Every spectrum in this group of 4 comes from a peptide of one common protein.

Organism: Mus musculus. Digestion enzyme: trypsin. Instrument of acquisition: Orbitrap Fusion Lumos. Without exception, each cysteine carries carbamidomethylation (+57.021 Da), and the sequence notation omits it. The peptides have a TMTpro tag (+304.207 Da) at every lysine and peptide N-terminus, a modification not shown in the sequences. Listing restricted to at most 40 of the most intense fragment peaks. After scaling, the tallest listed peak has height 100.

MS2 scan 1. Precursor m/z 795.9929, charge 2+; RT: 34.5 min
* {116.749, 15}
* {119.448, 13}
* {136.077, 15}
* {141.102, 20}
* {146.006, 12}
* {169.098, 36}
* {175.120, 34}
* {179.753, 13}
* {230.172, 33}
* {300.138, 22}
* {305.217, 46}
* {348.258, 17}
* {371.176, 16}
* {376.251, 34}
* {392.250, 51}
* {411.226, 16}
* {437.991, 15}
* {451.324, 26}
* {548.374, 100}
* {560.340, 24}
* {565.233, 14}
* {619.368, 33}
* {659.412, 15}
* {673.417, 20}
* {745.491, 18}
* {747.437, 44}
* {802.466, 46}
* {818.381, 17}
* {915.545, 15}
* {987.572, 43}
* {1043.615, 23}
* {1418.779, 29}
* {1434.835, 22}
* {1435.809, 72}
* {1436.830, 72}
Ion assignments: 451.324 = y1, 548.374 = y2, 392.250 = b1, 560.340 = b3, 673.417 = b4, 802.466 = b5, 915.545 = b6, 1043.615 = b7, 659.412 = y3-NH3, 411.226 = internal PALE, 305.217 = tag ion
Candidates, best first:
1) SPALEIQPK (0.99)

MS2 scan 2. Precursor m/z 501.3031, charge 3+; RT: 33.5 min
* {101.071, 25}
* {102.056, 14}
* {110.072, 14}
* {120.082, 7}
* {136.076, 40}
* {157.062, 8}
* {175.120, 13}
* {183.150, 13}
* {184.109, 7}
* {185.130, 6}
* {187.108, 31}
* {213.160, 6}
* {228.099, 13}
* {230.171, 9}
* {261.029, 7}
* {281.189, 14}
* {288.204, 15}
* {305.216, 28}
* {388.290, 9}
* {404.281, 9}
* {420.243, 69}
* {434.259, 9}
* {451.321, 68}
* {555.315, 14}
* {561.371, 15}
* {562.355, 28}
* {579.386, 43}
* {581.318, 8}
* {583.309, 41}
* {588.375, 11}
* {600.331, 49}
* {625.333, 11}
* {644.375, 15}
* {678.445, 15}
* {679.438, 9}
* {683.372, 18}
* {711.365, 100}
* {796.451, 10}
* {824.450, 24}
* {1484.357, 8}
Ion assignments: 451.321 = y1, 579.386 = y2, 678.445 = y3, 420.243 = b1, 583.309 = b2, 711.365 = b3, 824.450 = b4, 561.371 = y2-H2O, 562.355 = y2-NH3, 555.315 = a2, 683.372 = a3, 796.451 = a4, 213.160 = internal LV, 101.071 = imm Q, 136.076 = imm Y, 305.216 = tag ion
Candidates, best first:
1) DYQLVQK (0.99)

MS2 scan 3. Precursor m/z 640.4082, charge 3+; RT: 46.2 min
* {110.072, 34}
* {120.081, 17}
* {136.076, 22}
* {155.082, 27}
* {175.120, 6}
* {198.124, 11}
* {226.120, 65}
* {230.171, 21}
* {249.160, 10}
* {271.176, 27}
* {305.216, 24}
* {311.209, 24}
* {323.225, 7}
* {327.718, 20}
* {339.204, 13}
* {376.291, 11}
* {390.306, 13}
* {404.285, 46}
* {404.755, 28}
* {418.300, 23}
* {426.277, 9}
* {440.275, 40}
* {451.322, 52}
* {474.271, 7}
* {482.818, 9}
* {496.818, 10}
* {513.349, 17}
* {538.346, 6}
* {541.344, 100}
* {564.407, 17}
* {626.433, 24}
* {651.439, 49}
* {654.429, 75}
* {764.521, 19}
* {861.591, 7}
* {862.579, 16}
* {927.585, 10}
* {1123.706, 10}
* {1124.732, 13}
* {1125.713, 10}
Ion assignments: 451.322 = y1, 564.407 = y2, 651.439 = y3, 764.521 = y4, 927.585 = y5, 404.285 = b1, 541.344 = b2, 271.176 = b2++, 654.429 = b3, 327.718 = b3++, 404.755 = b5++, 440.275 = b6++, 496.818 = b7++, 376.291 = a1, 513.349 = a2, 626.433 = a3, 155.082 = internal PG, 226.120 = internal PGA, 339.204 = internal IPGA, 110.072 = imm H, 136.076 = imm Y, 305.216 = tag ion
Candidates, best first:
1) VHIPGAIYLSIK (0.99)

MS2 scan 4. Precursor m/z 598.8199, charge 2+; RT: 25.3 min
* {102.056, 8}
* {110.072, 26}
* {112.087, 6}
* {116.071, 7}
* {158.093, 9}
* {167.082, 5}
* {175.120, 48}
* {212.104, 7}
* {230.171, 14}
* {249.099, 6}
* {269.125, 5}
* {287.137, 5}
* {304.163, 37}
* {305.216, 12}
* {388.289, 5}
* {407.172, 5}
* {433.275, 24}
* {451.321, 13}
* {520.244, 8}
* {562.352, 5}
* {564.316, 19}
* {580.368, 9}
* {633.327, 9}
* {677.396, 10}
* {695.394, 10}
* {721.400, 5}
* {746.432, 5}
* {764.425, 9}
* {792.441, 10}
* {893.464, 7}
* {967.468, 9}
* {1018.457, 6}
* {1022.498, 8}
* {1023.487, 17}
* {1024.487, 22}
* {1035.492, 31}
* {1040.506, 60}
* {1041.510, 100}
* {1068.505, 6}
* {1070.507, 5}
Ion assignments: 175.120 = y1, 304.163 = y2, 520.244 = y4, 633.327 = y5, 433.275 = b1, 564.316 = b2, 677.396 = b3, 764.425 = b4, 893.464 = b5, 1022.498 = b6, 158.093 = y1-NH3, 287.137 = y2-NH3, 746.432 = b4-H2O, 102.056 = imm E, 112.087 = imm R-NH3, 305.216 = tag ion
Candidates, best first:
1) QMLSEER (0.99)

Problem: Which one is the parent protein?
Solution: Zinc finger ZZ-type and EF-hand domain-containing protein 1 (Zzef1, Q5SSH7).